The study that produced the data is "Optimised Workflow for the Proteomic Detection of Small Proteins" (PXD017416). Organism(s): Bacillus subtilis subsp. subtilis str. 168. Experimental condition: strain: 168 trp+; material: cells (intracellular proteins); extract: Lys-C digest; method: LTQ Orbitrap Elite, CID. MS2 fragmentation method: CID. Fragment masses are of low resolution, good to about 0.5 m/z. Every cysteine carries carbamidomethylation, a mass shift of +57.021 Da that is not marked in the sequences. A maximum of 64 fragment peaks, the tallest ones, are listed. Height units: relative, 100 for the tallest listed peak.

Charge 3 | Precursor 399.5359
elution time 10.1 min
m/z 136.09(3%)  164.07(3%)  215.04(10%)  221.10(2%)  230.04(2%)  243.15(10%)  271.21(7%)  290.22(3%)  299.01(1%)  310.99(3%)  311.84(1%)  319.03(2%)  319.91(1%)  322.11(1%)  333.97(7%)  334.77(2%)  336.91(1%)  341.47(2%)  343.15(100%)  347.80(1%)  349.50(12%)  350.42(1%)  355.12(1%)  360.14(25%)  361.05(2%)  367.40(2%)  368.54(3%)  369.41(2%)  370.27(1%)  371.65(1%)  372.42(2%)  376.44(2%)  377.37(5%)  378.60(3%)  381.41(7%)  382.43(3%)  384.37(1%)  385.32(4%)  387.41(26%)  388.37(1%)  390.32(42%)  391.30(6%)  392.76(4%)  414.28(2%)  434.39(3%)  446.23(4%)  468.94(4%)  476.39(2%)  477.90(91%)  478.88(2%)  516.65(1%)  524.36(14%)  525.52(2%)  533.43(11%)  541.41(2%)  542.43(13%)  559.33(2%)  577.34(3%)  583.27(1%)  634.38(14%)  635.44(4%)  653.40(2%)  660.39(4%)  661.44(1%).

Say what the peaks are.
349.50: y3, 446.23: y4, 434.39: y8(2+), 477.90: y9(2+), 542.43: y10(2+), 243.15: b2, 387.41: b4, 376.44: b7(2+), 533.43: y10-H2O(2+), 215.04: a2 or y4-H2O(2+), 350.42: y3 iso1, 388.37: b4 iso1

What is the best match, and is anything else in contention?
1) LESGQVHPSDK (99%)

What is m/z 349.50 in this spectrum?
m/z 349.50 is assigned as y3, that is, the last 3 residues (SDK), charge 1+.

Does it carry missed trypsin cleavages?
Count: 0.

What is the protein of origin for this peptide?
tRNA-2-methylthio-N(6)-dimethylallyladenosine synthase (miaB, O31778), residues 7 to 17.

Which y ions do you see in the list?
y3, y4, y8, y9 and y10.